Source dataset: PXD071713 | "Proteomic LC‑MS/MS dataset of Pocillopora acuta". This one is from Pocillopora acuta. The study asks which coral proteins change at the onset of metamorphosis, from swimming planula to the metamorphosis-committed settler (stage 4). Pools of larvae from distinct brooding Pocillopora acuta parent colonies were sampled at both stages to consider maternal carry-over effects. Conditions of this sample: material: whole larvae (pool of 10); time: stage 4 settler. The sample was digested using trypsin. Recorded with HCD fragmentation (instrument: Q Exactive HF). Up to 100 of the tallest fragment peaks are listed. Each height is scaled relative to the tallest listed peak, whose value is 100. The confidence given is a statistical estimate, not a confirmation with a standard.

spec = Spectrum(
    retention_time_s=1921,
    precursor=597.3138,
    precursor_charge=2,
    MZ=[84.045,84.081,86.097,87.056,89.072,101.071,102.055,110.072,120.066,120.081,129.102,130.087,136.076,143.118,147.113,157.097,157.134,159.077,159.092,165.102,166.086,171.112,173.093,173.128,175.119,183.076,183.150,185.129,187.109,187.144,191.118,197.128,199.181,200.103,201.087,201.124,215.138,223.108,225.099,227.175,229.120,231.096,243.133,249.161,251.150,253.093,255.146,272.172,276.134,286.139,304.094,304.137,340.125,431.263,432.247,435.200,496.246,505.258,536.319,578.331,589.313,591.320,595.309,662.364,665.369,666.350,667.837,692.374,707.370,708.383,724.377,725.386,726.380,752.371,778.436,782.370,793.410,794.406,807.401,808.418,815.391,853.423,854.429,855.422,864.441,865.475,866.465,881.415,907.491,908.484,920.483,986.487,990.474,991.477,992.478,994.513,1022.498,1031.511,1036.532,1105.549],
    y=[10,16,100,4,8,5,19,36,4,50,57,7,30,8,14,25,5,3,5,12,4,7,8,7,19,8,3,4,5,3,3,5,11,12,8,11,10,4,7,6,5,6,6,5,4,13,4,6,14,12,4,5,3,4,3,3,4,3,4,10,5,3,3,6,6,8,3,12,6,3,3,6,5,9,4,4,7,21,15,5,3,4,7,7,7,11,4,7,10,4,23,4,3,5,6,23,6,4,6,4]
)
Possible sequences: {"GVELSEFGNIK with an M+1 precursor": 0.90, "AQESLETFIR": 0.05}
Another sequence also explains some of the peaks.
Modifications: none | Chemical formula: C53H85N13O18 | Bonds covered: 7 of 10 | Order not fixed by the main ion series: G1-V2, G8-I10
Ions assigned (first sequence): 84.045 is immonium E-H2O, 84.081 is immonium K-NH3, 86.097 is immonium L/I, 87.056 is immonium N, 102.055 is immonium E, 120.081 is immonium F, 129.102 is a2, 130.087 is y1-NH3, 147.113 is y1, 157.097 is b2, 286.139 is b3, 431.263 is y4, 578.331 is y5, 707.370 is y6, 794.406 is y7, 907.491 is y8, 1036.532 is y9